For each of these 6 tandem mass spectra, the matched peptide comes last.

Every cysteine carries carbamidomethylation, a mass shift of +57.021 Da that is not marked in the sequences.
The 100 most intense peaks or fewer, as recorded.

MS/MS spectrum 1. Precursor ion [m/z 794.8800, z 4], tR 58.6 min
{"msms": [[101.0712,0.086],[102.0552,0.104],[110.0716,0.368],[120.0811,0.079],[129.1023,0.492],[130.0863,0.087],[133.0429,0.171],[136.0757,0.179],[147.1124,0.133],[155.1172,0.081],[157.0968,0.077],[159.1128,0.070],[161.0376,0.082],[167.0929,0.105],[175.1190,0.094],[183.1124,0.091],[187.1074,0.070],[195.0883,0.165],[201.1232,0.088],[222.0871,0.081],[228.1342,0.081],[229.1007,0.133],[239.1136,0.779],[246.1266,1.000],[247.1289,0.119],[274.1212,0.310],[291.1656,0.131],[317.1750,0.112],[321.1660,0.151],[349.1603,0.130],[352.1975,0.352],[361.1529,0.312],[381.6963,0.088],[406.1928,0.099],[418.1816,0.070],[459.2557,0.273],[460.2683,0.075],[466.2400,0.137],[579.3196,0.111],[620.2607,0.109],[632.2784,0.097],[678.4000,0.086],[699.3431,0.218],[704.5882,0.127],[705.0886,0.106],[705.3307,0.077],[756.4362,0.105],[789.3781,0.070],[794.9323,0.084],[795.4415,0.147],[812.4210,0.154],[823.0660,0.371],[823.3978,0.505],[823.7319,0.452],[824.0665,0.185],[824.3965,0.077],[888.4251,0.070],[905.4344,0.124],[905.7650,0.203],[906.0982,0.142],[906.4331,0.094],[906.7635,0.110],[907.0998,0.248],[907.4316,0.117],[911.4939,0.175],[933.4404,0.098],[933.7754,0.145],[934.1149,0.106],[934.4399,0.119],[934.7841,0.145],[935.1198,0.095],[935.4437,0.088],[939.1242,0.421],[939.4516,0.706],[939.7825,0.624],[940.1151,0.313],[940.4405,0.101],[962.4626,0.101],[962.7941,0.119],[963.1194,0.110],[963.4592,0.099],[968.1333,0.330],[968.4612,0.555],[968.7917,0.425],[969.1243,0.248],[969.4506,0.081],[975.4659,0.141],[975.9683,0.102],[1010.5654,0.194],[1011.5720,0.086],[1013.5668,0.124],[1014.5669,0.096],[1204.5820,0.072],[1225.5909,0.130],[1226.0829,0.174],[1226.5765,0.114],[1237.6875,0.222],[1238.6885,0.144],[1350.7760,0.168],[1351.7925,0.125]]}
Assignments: 317.1750 y5^2+, 381.6963 y6^2+ +E, 632.2784 y10^2+, 975.4659 y16^2+, 823.0660 y20^3+, 939.1242 y24^3+, 704.5882 y24^4+, 968.1333 y25^3+ +S, 274.1212 b2 +CL, 361.1529 b3 +S, 102.0552 y1-H2O, 1225.5909 y20-NH3^2+, 133.0429 a1, 246.1266 a2, 349.1603 internal PGGH, 110.0716 immonium H, 136.0757 immonium Y, 247.1289 a2 M+1, 823.3978 y20^3+ M+1, 823.7319 y20^3+ M+2, 824.0665 y20^3+ M+3, 939.4516 y24^3+ M+1, 939.7825 y24^3+ M+2, 940.1151 y24^3+ M+3, 968.4612 y25^3+ M+1, 968.7917 y25^3+ M+2, 969.1243 y25^3+ M+3, 975.9683 y16^2+ M+1, 1226.0829 y20-NH3^2+ M+1, 1226.5765 y20-NH3^2+ M+2
Call: CLSPGGHPTYRPAYLLENEEEERNSRT with an M+1 precursor [high]
Calculated monoisotopic mass: 3174.4789 Da; Source protein: FAD synthase (FLAD1, Q8NFF5); Position in protein: 561-587

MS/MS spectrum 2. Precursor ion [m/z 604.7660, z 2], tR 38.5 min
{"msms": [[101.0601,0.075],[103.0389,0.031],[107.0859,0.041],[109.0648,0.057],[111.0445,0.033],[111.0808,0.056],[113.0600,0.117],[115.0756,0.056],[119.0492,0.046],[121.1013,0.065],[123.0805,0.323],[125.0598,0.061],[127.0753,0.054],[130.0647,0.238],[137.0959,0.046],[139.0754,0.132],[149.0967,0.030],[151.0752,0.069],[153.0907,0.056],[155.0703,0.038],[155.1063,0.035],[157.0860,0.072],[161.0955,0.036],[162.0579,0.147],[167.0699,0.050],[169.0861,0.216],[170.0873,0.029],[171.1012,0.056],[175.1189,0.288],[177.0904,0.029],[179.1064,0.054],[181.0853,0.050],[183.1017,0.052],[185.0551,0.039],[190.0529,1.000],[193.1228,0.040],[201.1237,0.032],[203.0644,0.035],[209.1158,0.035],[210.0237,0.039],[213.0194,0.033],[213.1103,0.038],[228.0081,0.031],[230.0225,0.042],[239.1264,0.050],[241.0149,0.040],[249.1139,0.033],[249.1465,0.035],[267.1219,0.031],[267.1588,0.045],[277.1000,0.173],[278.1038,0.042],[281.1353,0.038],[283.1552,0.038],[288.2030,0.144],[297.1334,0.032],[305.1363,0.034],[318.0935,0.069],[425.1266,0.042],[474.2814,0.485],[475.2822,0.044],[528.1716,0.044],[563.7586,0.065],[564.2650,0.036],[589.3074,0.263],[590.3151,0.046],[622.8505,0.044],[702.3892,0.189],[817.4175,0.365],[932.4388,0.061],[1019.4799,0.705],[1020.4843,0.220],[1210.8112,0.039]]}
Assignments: 175.1189 y1 +R, 288.2030 y2 +L, 474.2814 y3 +W, 589.3074 y4 +D, 702.3892 y5 +I, 817.4175 y6 +D, 932.4388 y7 +D, 1019.4799 y8 +S, 190.0529 b1 +[Acetyl]-M[Oxidation], 162.0579 a1, 185.0551 internal SD-H2O, 203.0644 internal SD, 318.0935 internal SDD, 475.2822 y3 M+1, 590.3151 y4 M+1, 1020.4843 y8 M+1
Call: [Acetyl]-M[Oxidation]SDDIDWLR [very high]
Calculated monoisotopic mass: 1207.5179 Da; Source protein: A-kinase anchor protein 4 (AKAP4, Q5JQC9); Position in protein: 10-18

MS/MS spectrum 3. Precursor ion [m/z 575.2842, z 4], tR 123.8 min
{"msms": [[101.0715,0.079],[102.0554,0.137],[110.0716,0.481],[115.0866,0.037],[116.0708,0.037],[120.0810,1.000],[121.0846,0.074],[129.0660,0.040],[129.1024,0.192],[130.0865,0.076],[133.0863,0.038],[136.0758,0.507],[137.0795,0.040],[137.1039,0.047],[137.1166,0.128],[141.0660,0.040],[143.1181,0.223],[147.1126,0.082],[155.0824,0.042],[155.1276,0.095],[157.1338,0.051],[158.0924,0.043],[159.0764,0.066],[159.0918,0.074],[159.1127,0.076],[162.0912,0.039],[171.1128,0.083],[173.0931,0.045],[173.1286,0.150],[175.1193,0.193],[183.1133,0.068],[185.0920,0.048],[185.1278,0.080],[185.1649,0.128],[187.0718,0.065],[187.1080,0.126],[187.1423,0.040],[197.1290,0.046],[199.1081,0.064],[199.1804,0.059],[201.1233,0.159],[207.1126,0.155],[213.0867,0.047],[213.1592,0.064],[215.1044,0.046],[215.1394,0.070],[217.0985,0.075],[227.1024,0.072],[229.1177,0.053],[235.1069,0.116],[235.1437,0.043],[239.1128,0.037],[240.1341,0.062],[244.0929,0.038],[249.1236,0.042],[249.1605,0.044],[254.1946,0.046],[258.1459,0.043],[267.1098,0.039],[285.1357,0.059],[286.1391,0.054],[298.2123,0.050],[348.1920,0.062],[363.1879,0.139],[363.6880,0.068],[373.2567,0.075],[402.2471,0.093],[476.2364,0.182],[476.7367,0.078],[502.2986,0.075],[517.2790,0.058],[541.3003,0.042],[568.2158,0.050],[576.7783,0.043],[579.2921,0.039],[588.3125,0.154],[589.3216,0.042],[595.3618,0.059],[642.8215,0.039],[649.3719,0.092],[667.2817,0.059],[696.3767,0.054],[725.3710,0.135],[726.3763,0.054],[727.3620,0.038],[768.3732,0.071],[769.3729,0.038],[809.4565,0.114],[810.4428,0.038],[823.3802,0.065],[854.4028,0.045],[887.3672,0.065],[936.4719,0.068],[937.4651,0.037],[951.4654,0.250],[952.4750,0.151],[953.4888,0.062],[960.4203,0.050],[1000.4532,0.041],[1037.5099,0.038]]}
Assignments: 175.1193 y1 +R, 402.2471 y3 +NL, 517.2790 y4 +D, 588.3125 y5 +A, 725.3710 y6 +H, 363.1879 y6^2+, 951.4654 y8 +PE, 476.2364 y8^2+, 642.8215 y11^2+ +YGI, 235.1069 b2 +FS, 348.1920 b3 +L, 158.0924 y1-NH3, 217.0985 b2-H2O, 207.1126 a2, 143.1181 internal GI-CO, 155.0824 internal PG, 159.0764 internal AD-CO, 171.1128 internal GI, 173.1286 internal SL-CO, 183.1133 internal SL-H2O, 187.0718 internal AD, 199.1081 internal PE-CO, 201.1233 internal SL, 227.1024 internal PE, 239.1128 internal EH-CO, 267.1098 internal EH, 568.2158 internal PGM[Oxidation]EH, 102.0554 immonium E, 110.0716 immonium H, 120.0810 immonium F, 136.0758 immonium Y, 121.0846 immonium F M+1, 137.0795 immonium Y M+1, 363.6880 y6^2+ M+1, 476.7367 y8^2+ M+1, 726.3763 y6 M+1, 952.4750 y8 M+1
Call: FSLPGM[Oxidation]EHVYGIPEHADNLR [very high]
Calculated monoisotopic mass: 2297.0899 Da; Source protein: Neutral alpha-glucosidase AB (GANAB, Q14697); Position in protein: 248-267

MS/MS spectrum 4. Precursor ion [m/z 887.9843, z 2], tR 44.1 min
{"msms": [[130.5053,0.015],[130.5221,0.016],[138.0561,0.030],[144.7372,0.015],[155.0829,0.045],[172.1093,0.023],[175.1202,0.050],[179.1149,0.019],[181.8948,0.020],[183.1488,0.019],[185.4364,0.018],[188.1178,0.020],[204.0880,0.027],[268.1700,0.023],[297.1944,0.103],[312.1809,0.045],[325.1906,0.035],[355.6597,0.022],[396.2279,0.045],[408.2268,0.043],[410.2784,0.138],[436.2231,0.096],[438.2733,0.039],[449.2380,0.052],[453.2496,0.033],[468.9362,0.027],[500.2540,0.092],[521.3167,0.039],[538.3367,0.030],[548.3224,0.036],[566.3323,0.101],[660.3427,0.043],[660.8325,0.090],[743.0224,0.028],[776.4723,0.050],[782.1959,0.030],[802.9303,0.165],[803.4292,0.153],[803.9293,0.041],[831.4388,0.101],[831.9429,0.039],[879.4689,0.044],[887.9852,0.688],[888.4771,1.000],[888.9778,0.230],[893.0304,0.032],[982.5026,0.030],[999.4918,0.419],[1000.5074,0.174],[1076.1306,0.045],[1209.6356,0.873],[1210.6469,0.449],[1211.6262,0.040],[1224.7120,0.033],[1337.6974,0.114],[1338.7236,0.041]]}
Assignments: 175.1202 y1 +R, 312.1809 y2 +H, 449.2380 y3 +H, 999.4918 y8, 500.2540 y8^2+, 1209.6356 y10 +PL, 1337.6974 y11 +Q, 802.9303 y14^2+ +PGL, 831.4388 y15^2+ +G, 268.1700 b3 +LGP, 325.1906 b4 +G, 438.2733 b5 +L, 566.3323 b6 +Q, 776.4723 b8 +PL, 660.3427 y11-H2O^2+, 660.8325 y11-NH3^2+, 548.3224 b6-H2O, 297.1944 a4, 410.2784 a5, 538.3367 a6, 879.4689 precursor-NH3^2+, 887.9852 precursor^2+, 155.0829 internal GP, 396.2279 internal PGLQ, 803.4292 y14^2+ M+1, 803.9293 y14^2+ M+2, 831.9429 y15^2+ M+1, 1210.6469 y10 M+1
Call: LGPGLQPLPQTSHHHR [very high]
Calculated monoisotopic mass: 1773.9387 Da; Source protein: Insulin-like 3 (INSL3, P51460); Position in protein: 87-102

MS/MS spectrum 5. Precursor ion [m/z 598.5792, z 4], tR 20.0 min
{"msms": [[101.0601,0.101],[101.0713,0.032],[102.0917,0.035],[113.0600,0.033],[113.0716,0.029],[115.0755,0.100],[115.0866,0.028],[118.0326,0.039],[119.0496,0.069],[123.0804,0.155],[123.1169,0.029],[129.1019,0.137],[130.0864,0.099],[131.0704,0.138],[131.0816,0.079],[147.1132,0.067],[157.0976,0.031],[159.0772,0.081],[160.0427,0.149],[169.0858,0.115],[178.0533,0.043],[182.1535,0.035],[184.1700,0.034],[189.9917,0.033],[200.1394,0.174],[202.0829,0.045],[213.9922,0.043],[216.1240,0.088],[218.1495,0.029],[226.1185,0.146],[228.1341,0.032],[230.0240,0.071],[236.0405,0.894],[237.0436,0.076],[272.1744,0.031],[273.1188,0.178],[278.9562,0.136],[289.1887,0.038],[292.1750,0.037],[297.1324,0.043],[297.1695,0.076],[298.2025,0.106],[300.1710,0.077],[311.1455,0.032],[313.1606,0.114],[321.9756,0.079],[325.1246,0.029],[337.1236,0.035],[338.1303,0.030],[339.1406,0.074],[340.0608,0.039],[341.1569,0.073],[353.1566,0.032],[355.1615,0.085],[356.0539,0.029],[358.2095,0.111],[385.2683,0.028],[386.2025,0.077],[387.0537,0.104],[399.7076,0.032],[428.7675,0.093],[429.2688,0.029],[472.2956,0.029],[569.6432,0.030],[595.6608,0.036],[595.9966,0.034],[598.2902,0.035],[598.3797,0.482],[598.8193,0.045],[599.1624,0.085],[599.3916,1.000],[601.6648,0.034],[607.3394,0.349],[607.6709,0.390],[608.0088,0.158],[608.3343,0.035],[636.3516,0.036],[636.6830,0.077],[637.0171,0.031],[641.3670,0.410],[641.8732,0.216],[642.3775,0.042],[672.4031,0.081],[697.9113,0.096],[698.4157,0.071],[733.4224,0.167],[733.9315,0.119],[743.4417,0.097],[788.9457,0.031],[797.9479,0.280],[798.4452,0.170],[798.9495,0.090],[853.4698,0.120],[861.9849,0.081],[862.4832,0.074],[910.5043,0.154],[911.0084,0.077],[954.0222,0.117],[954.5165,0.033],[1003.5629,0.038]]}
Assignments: 147.1132 y1 +K, 218.1495 y2 +A, 289.1887 y3 +A, 641.3670 y12^2+, 697.9113 y13^2+ +L, 733.4224 y14^2+ +A, 797.9479 y15^2+ +E, 861.9849 y16^2+ +Q, 910.5043 y17^2+ +P, 607.3394 y17^3+, 954.0222 y18^2+ +S, 636.3516 y18^3+, 1003.5629 y19^2+ +V, 159.0772 b2 +AS, 273.1188 b3 +N, 386.2025 b4 +I, 129.1019 y1-H2O, 130.0864 y1-NH3, 200.1394 y2-H2O, 788.9457 y15-H2O^2+, 853.4698 y16-NH3^2+, 131.0816 a2, 358.2095 a4, 355.1615 internal PQE, 101.0713 immonium Q, 607.6709 y17^3+ M+1, 608.0088 y17^3+ M+2, 636.6830 y18^3+ M+1, 637.0171 y18^3+ M+2, 641.8732 y12^2+ M+1, 642.3775 y12^2+ M+2, 698.4157 y13^2+ M+1, 798.4452 y15^2+ M+1, 798.9495 y15^2+ M+2, 862.4832 y16^2+ M+1, 911.0084 y17^2+ M+1, 954.5165 y18^2+ M+1
Call: ASNIVSPQEALPGRKEQTPVAAK [very high]
Calculated monoisotopic mass: 2390.2918 Da; Source protein: Mitochondrial peptide methionine sulfoxide reductase (MSRA, Q9UJ68); Position in protein: 27-49

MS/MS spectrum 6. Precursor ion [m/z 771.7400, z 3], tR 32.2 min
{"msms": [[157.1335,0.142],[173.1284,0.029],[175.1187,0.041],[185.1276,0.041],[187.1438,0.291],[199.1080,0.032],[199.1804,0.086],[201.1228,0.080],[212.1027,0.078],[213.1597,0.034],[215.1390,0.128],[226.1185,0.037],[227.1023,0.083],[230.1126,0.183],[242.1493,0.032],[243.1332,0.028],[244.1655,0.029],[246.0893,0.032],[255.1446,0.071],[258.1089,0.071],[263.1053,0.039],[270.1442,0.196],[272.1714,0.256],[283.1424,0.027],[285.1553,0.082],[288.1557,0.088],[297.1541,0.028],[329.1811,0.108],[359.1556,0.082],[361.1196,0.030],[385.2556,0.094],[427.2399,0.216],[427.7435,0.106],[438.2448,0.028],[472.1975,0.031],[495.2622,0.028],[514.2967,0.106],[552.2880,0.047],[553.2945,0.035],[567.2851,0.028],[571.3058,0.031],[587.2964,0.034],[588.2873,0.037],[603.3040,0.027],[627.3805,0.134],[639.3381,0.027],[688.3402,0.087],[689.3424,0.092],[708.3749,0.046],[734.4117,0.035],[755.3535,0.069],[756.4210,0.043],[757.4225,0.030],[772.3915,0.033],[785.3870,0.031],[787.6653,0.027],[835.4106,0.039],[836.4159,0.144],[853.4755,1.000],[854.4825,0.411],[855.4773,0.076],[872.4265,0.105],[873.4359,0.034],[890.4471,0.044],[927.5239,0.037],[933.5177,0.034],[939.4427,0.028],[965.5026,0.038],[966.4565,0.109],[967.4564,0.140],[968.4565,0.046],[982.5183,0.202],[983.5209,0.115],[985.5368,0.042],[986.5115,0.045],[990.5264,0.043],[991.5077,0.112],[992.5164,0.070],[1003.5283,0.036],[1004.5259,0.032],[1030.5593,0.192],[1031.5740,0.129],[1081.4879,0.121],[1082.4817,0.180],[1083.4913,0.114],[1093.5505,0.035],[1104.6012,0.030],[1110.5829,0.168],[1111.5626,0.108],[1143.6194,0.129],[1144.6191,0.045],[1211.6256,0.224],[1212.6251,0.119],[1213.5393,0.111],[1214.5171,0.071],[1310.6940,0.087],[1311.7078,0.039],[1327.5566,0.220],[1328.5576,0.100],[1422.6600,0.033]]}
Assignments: 175.1187 y1 +R, 272.1714 y2 +P, 385.2556 y3 +L, 514.2967 y4 +E, 627.3805 y5 +I, 756.4210 y6 +E, 853.4755 y7 +P, 427.2399 y7^2+, 982.5183 y8 +E, 1110.5829 y9 +Q, 1211.6256 y10 +T, 1310.6940 y11 +V, 288.1557 b3 +SSL, 890.4471 b9, 1003.5283 b10 +L, 255.1446 y2-NH3, 965.5026 y8-NH3, 1093.5505 y9-NH3, 1104.6012 y20-H2O^2+, 270.1442 b3-H2O, 872.4265 b9-H2O, 173.1284 internal SL-CO, 199.1080 internal EP-CO, 201.1228 internal SL, 212.1027 internal TQ-H2O, 213.1597 internal VL, 227.1023 internal EP, 230.1126 internal TQ, 243.1332 internal EI, 258.1089 internal QE, 359.1556 internal TQE, 427.7435 y7^2+ M+1, 757.4225 y6 M+1, 854.4825 y7 M+1, 873.4359 b9-H2O M+1, 983.5209 y8 M+1, 1004.5259 b10 M+1, 1212.6251 y10 M+1, 1311.7078 y11 M+1
Call: SSLLDTSSVLVTQEPEIELPR [high]
Calculated monoisotopic mass: 2312.2111 Da; Source protein: 3-hydroxy-3-methylglutaryl-coenzyme A reductase (HMGCR, P04035); Position in protein: 420-440
Another precursor seems to contribute: TLNMDMFTWEPR, 2+, precursor 770.85. Ions: 215.1390 b2, 329.1811 b3, 587.2964 y4, 688.3402 y5, 835.4106 y6

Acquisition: Organism(s): Homo sapiens. The experiment used HCD for fragmentation.